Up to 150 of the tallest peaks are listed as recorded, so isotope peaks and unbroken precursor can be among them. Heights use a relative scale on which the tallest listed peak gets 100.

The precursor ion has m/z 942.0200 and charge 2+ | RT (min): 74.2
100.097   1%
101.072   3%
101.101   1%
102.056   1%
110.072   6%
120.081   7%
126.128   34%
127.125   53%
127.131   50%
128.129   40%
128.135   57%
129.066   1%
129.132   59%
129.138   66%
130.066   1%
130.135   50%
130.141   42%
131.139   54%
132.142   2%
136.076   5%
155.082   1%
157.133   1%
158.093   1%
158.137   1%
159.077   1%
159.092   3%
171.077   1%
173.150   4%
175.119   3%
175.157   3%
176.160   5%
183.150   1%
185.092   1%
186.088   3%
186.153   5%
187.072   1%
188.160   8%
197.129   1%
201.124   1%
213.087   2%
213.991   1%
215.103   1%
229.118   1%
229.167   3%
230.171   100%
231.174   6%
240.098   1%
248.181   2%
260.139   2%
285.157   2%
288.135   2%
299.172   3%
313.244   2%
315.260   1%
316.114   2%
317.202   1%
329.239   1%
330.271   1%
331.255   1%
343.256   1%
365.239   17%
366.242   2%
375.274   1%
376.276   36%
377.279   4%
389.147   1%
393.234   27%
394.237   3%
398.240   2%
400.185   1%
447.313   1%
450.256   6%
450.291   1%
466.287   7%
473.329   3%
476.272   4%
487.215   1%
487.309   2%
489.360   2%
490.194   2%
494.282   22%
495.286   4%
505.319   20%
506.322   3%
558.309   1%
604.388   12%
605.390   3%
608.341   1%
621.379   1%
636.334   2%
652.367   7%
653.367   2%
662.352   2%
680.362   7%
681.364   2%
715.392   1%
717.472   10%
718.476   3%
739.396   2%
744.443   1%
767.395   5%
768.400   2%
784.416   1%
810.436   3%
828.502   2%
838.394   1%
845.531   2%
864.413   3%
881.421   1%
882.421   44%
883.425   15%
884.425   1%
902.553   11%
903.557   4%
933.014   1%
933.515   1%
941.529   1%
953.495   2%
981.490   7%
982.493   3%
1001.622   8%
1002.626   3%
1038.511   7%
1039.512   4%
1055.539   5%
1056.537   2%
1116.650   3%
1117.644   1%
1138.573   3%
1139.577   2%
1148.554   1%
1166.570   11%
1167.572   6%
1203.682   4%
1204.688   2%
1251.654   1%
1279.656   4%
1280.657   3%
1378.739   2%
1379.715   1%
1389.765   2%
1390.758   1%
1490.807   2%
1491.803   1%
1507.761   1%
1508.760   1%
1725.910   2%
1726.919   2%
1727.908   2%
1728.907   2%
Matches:
#1 (+229.16)-YTWSDVGQLVEK(+229.16) | 99%
Mods: a TMT 6/10/11-plex tag on the N-terminus and a TMT 6/10/11-plex tag on K12
Monoisotopic mass: 1882.0242 Da
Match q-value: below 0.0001
Protein: Glycogen debranching enzyme (Agl, F8VPN4)
Observed mass: 1882.025 Da
Order not fixed by the main ion series: none
Peak assignments: 101.072 -> Q immonium; 102.056 -> E immonium; 126.128 -> tag reporter; 127.125 -> tag reporter; 127.131 -> tag reporter; 128.129 -> tag reporter; 128.135 -> tag reporter; 129.132 -> tag reporter; 129.138 -> tag reporter; 130.135 -> tag reporter; 130.141 -> tag reporter; 131.139 -> tag reporter; 132.142 -> tag reporter isotope; 136.076 -> Y immonium; 158.093 -> internal-GQ-28; 159.092 -> W immonium; 186.088 -> internal-GQ; 201.124 -> internal-VE-28; 215.103 -> internal-DV; 229.118 -> internal-VE; 230.171 -> whole tag; 231.174 -> whole tag isotope; 260.139 -> internal-TW-28; 285.157 -> internal-VGQ; 288.135 -> internal-TW; 299.172 -> internal-GQL; 365.239 -> a1; 366.242 -> a1 isotope; 376.276 -> y1; 377.279 -> y1 isotope; 389.147 -> internal-WSD; 393.234 -> b1; 394.237 -> b1 isotope; 398.240 -> internal-VGQL; 400.185 -> internal-DVGQ; 466.287 -> a2; 476.272 -> b2-18; 487.309 -> y2-18; 490.194 -> internal-TWSD; 494.282 -> b2; 495.286 -> b2 isotope; 505.319 -> y2; 506.322 -> y2 isotope; 604.388 -> y3; 605.390 -> y3 isotope; 652.367 -> a3; 653.367 -> a3 isotope; 662.352 -> b3-18; 680.362 -> b3; 681.364 -> b3 isotope; 717.472 -> y4; 718.476 -> y4 isotope; 739.396 -> a4; 767.395 -> b4; 768.400 -> b4 isotope; 828.502 -> y5-17; 845.531 -> y5; 864.413 -> b5-18; 882.421 -> b5; 883.425 -> b5 isotope; 884.425 -> b5 2nd isotope; 902.553 -> y6; 903.557 -> y6 isotope; 933.014 -> precursor-18^2; 933.515 -> precursor-18^2 isotope; 953.495 -> a6; 981.490 -> b6; 982.493 -> b6 isotope; 1001.622 -> y7; 1002.626 -> y7 isotope; 1038.511 -> b7; 1039.512 -> b7 isotope; 1116.650 -> y8; 1117.644 -> y8 isotope; 1138.573 -> a8; 1139.577 -> a8 isotope; 1148.554 -> b8-18; 1166.570 -> b8; 1167.572 -> b8 isotope; 1203.682 -> y9; 1204.688 -> y9 isotope; 1251.654 -> a9; 1279.656 -> b9; 1280.657 -> b9 isotope; 1389.765 -> y10; 1390.758 -> y10 isotope; 1490.807 -> y11; 1491.803 -> y11 isotope; 1507.761 -> b11; 1508.760 -> b11 isotope

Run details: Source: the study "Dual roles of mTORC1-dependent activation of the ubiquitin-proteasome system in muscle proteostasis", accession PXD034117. The sample analysed here came from Mus musculus. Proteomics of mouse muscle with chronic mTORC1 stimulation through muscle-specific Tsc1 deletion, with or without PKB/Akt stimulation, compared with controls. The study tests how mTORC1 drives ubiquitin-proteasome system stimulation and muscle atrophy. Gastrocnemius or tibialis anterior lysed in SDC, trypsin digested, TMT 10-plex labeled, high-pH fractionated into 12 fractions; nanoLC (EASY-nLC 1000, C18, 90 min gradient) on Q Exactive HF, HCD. Protease used: trypsin. The mass spectrometer was Q Exactive HF.